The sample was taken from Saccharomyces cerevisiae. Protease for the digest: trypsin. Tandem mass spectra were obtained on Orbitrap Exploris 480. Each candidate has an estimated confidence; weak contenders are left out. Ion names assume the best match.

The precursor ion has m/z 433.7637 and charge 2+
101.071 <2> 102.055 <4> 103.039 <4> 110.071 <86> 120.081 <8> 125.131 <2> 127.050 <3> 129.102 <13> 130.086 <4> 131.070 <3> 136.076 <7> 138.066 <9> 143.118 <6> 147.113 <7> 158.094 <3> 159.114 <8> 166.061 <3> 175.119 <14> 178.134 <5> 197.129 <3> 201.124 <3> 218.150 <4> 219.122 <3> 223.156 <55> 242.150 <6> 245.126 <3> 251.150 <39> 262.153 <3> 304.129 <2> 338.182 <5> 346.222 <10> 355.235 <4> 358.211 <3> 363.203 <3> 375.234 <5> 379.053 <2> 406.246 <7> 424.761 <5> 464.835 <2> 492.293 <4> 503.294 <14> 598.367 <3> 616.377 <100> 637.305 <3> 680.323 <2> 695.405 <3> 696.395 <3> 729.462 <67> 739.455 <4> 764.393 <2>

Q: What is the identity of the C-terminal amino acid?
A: R (arginine).

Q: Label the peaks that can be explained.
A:
* 175.119 = y1
* 262.153 = y2
* 375.234 = y3
* 503.294 = y4
* 616.377 = y5
* 729.462 = y6
* 251.150 = b2
* 492.293 = b4
* 158.094 = y1-NH3
* 245.126 = y2-NH3
* 358.211 = y3-NH3
* 598.367 = y5-H2O
* 346.222 = b3-H2O
* 223.156 = a2
* 424.761 = p-H2O(2+)
* 201.124 = IS internal
* 242.150 = LQ internal
* 355.235 = LLQ internal
* 101.071 = Q immonium
* 110.071 = H immonium

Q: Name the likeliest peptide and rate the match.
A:
- HLLQISR - 99%

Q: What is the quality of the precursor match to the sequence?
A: That is an error of -0.6 ppm, since the calculated m/z is 433.7640.

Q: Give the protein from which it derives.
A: Peroxisomal long-chain fatty acid import protein 2 (PXA1, P41909), residues 42 to 48.